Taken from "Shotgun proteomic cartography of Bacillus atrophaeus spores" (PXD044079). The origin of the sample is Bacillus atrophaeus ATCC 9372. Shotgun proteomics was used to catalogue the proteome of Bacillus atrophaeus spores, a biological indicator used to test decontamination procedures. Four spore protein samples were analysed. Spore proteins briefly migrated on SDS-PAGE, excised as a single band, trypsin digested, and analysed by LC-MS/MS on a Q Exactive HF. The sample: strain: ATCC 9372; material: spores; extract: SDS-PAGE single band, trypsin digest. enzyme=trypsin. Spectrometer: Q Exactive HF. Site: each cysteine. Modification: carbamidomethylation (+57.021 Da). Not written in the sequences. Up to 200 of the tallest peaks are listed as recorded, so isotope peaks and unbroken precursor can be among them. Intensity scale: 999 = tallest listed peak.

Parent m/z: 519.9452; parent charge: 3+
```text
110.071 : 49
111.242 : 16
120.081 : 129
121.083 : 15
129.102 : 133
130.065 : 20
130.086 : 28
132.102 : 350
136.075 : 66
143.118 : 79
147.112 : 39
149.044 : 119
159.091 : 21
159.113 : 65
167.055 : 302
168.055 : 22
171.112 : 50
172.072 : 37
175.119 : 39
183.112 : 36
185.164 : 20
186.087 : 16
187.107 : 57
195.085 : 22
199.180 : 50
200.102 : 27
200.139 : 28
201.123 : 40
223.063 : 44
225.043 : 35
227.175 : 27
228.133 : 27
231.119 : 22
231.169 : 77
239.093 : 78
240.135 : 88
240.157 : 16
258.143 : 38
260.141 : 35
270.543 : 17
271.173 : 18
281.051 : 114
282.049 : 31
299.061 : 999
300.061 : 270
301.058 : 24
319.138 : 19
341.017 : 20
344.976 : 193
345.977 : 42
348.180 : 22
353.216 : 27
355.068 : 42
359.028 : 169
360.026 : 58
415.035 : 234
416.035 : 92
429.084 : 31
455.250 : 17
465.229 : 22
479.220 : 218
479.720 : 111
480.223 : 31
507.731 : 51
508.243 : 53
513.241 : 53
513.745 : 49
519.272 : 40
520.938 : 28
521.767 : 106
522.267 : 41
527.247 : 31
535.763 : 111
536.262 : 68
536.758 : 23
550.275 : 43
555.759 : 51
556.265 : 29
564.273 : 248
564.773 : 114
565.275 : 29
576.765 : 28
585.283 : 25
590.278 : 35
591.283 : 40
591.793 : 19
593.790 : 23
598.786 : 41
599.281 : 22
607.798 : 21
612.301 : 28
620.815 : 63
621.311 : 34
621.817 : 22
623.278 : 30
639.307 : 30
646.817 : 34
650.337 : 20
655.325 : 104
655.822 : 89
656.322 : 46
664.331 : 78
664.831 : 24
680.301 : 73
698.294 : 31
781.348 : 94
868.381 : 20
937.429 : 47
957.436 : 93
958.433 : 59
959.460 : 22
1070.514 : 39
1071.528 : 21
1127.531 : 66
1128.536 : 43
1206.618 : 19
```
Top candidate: MKHGGQFGNIGLSVI - very high
Molecular formula: C69H112N20O19S; Calculated monoisotopic mass: 1556.8133 Da; Bond coverage: 8 of 14; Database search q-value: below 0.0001; Organism: Bacillus atrophaeus; Residues whose order the peaks leave open: M1-K2, H3-Q6, F7-N9
Fragment matches: 132.102 is y1, 231.169 is y2, 260.141 is b2, 639.307 is b6, 957.436 is b9, 479.220 is b9^2, 1070.514 is b10, 535.763 is b10^2, 1127.531 is b11, 564.273 is b11^2, 620.815 is b12^2, 664.331 is b13^2, 527.247 is b10-17^2, 555.759 is b11-17^2, 612.301 is b12-17^2, 655.325 is b13-18^2, 240.135 is int. GLS-18, 258.143 is int. GLS, 319.138 is int. FGN, 110.071 is imm H, 120.081 is imm F, 121.083 is imm F M+1, 479.720 is b9^2 M+1, 480.223 is b9^2 M+2, 536.262 is b10^2 M+1, 556.265 is b11-17^2 M+1, 564.773 is b11^2 M+1, 565.275 is b11^2 M+2, 655.822 is b13-18^2 M+1, 656.322 is b13-18^2 M+2, 664.831 is b13^2 M+1, 958.433 is b9 M+1, 1128.536 is b11 M+1